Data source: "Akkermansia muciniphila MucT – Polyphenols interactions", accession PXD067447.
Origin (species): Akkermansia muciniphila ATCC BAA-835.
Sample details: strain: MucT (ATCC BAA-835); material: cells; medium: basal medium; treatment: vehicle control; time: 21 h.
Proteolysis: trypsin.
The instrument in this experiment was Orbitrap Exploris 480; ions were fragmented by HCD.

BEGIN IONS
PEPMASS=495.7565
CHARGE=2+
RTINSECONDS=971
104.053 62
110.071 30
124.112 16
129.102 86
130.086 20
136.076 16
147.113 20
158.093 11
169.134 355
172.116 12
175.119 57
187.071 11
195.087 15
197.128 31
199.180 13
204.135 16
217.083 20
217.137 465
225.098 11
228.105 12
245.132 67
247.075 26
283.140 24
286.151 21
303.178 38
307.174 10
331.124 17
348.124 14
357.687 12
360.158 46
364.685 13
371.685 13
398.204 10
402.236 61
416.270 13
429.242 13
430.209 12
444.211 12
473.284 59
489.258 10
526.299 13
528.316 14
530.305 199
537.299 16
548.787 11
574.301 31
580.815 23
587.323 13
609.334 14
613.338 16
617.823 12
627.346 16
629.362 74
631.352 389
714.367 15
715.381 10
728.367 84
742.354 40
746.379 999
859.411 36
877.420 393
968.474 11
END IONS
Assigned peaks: 746.379 y8 | 217.137 a2 | 877.420 y9 | 631.352 y7 | 530.305 y6 | 728.367 y8-H2O | 245.132 b2 | 104.053 imm(M) | 473.284 y5 | 175.119 y1 | 360.158 b3 | 303.178 y3 | 859.411 y9-H2O | 247.075 int(MD) | 286.151 y3-NH3 | 217.083 int(DT) | 331.124 int(DTGG) | 613.338 y7-H2O | 348.124 int(MDT) | 364.685 y8-H2O^2 | 430.209 y9-H2O^2 | 158.093 y1-NH3 | 307.174 y7-H2O^2
Best candidate: IMDTGGIGAR, probability 50%; else LMDTGGIGAR, probability 50%
Observed mass: 989.498 Da